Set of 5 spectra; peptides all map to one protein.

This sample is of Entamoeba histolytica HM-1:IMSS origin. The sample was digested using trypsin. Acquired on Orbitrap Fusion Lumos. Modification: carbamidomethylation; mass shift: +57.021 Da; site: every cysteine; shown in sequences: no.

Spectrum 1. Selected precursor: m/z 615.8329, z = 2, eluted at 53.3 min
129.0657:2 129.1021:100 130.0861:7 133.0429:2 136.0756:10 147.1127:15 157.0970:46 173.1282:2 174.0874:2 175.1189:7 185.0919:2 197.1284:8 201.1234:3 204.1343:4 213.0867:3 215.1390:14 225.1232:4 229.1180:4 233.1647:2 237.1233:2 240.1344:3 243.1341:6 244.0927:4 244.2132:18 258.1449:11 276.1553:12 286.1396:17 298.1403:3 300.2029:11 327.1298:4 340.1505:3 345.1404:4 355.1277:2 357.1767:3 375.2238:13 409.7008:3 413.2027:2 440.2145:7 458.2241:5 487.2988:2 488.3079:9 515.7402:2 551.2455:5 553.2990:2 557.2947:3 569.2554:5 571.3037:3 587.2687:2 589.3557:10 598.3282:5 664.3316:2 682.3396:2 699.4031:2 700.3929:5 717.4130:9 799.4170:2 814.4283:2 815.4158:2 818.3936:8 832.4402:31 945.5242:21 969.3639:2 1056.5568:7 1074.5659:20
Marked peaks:
129.1021 → a2
130.0861 → y1-NH3
147.1127 → y1
157.0970 → b2
197.1284 → TL-H2O internal
201.1234 → VE-CO internal
215.1390 → TL internal
225.1232 → EL-H2O internal
229.1180 → VE internal
243.1341 → EL internal
244.0927 → DQ internal
258.1449 → a3
276.1553 → y2
286.1396 → b3
327.1298 → DQT-H2O internal
345.1404 → DQT internal
357.1767 → LDQ internal
375.2238 → y3
458.2241 → LDQT internal
488.3079 → y4
589.3557 → y5
699.4031 → y6-H2O
700.3929 → y6-NH3
717.4130 → y6
814.4283 → y7-H2O
815.4158 → y7-NH3
832.4402 → y7
945.5242 → y8
1056.5568 → y9-H2O
1074.5659 → y9
Likeliest peptide: GVELDQTLVEK (99%)

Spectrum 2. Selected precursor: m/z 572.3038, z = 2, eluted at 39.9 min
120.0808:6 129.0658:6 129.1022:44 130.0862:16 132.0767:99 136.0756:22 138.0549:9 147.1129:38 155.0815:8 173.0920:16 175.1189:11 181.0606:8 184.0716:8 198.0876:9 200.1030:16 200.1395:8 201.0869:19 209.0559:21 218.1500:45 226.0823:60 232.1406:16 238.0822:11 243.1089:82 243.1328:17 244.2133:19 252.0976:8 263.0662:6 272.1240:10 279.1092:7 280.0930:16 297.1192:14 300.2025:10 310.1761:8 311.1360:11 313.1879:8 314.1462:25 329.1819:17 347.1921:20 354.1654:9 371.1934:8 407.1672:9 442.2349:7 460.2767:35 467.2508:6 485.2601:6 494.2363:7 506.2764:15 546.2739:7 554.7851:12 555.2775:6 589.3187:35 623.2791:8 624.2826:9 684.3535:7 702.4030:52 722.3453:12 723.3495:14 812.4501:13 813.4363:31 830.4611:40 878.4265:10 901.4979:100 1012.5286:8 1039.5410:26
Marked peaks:
129.1022 → y1-H2O
130.0862 → y1-NH3
147.1129 → y1
173.0920 → EA-CO internal
200.1030 → QA internal
200.1395 → y2-H2O
201.0869 → EA internal
218.1500 → y2
226.0823 → b2-NH3
243.1089 → b2
243.1328 → LE internal
297.1192 → b3-NH3
313.1879 → AQL internal
314.1462 → b3
329.1819 → y3-H2O
347.1921 → y3
371.1934 → QLE internal
460.2767 → y4
485.2601 → LELE internal
506.2764 → y9-H2O^2
589.3187 → y5
702.4030 → y6
812.4501 → y7-H2O
813.4363 → y7-NH3
830.4611 → y7
901.4979 → y8
1012.5286 → y9-NH3
Likeliest peptide: NQAQLELEAK (99%)

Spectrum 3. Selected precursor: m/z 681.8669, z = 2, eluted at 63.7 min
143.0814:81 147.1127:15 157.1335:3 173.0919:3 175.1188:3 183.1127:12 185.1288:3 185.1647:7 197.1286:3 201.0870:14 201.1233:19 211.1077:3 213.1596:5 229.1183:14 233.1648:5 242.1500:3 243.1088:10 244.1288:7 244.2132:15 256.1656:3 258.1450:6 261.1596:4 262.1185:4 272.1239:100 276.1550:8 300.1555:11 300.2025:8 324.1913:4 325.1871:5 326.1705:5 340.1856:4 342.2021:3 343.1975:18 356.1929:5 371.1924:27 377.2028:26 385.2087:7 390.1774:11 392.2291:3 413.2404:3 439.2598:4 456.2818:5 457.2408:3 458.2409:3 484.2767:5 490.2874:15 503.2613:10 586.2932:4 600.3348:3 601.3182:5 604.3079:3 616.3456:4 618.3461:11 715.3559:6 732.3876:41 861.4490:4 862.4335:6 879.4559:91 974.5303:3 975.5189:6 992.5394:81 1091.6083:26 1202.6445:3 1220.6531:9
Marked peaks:
143.0814 → b2
147.1127 → y1
173.0919 → AE-CO internal
185.1647 → VL-CO internal
201.0870 → AE internal
201.1233 → EV-CO internal
211.1077 → EV-H2O internal
213.1596 → VL internal
229.1183 → EV internal
233.1648 → LF-CO internal
242.1500 → QL internal
243.1088 → NQ internal
244.1288 → a3
258.1450 → y2-H2O
261.1596 → LF internal
262.1185 → FN internal
272.1239 → b3
276.1550 → y2
300.1555 → AEV internal
324.1913 → EVL-H2O internal
342.2021 → EVL internal
343.1975 → a4
356.1929 → NQL internal
371.1924 → b4
377.2028 → y3
390.1774 → FNQ internal
413.2404 → AEVL internal
456.2818 → a5
457.2408 → NQLT internal
484.2767 → b5
490.2874 → y4
503.2613 → LFNQ internal
600.3348 → y5-H2O
601.3182 → y5-NH3
618.3461 → y5
715.3559 → y6-NH3
732.3876 → y6
861.4490 → y7-H2O
862.4335 → y7-NH3
879.4559 → y7
974.5303 → y8-H2O
975.5189 → y8-NH3
992.5394 → y8
1091.6083 → y9
1202.6445 → y10-H2O
1220.6531 → y10
Likeliest peptide: AAEVLFNQLTEK (99%)

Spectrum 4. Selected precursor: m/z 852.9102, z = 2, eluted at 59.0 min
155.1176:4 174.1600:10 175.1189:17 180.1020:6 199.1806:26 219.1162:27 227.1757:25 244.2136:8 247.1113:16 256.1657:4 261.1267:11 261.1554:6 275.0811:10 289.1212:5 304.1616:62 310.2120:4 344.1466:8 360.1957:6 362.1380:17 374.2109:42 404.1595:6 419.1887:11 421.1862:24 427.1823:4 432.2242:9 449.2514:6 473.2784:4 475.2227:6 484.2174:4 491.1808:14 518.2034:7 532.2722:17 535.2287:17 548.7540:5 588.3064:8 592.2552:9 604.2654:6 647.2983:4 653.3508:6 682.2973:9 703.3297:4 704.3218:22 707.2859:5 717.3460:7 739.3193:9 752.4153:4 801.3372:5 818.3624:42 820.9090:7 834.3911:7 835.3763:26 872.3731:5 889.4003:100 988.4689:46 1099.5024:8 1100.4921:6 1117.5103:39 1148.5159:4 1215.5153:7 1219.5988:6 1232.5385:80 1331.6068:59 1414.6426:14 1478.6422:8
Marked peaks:
175.1189 → y1
199.1806 → a2
219.1162 → M(ox)V-CO internal
227.1757 → b2
247.1113 → M(ox)V internal
261.1267 → LM(ox) internal
304.1616 → y2
310.2120 → b3-CH4SO
344.1466 → VDE internal
360.1957 → LM(ox)V internal
362.1380 → M(ox)VD internal
374.2109 → b3
419.1887 → y3
473.2784 → b4
475.2227 → LM(ox)VD internal
491.1808 → M(ox)VDE internal
532.2722 → y4
588.3064 → b5
647.2983 → y5
653.3508 → b6-CH4SO
704.3218 → y6
717.3460 → b6
752.4153 → b7-CH4SO
801.3372 → y7-NH3
818.3624 → y7
820.9090 → prec-CH4SO^2
872.3731 → y8-NH3
889.4003 → y8
988.4689 → y9
1099.5024 → y10-H2O
1100.4921 → y10-NH3
1117.5103 → y10
1215.5153 → y11-NH3
1232.5385 → y11
1331.6068 → y12
1414.6426 → y13-CH4SO
1478.6422 → y13
Likeliest peptide: LLM(ox)VDEVANGDIDER (99%)

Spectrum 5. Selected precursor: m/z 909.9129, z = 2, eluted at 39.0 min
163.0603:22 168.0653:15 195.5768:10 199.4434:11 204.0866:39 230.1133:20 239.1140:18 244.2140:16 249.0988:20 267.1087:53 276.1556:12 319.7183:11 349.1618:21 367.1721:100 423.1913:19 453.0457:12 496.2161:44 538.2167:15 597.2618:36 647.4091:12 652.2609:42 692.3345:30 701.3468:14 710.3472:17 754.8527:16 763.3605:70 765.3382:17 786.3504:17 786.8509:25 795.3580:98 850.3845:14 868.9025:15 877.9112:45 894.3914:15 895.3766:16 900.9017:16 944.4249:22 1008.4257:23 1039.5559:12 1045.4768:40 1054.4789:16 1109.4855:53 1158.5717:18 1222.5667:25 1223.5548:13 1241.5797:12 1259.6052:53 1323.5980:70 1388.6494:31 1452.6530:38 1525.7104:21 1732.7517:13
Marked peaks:
230.1133 → b2
239.1140 → HE-CO internal
249.0988 → HE-H2O internal
267.1087 → HE internal
276.1556 → y2
349.1618 → b3-H2O
367.1721 → b3
423.1913 → y3
496.2161 → b4
538.2167 → y4
597.2618 → b5
652.2609 → y5
692.3345 → b6-H2O
701.3468 → y6-CH4SO
710.3472 → b6
763.3605 → y13-CH4SO^2
765.3382 → y6
786.3504 → y13-H2O^2
786.8509 → y13-NH3^2
795.3580 → y13^2
850.3845 → y14-H2O^2
877.9112 → prec-CH4SO^2
894.3914 → y7
900.9017 → prec-H2O^2
1008.4257 → y8
1045.4768 → y9-CH4SO
1054.4789 → b9
1109.4855 → y9
1222.5667 → y10
1259.6052 → y11-CH4SO
1323.5980 → y11
1388.6494 → y12-CH4SO
1452.6530 → y12
1525.7104 → y13-CH4SO
Likeliest peptide: TQHETLTNELNDM(ox)EK (99%)

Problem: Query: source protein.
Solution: Cortexillin, putative (EHI_104560, B1N341).

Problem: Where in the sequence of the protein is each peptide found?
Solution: LLMVDEVANGDIDER (213-227), NQAQLELEAK (256-265), TQHETLTNELNDMEK (279-293), GVELDQTLVEK (309-319), AAEVLFNQLTEK (339-350).

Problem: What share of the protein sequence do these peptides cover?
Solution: 63 of its 560 residues (11%).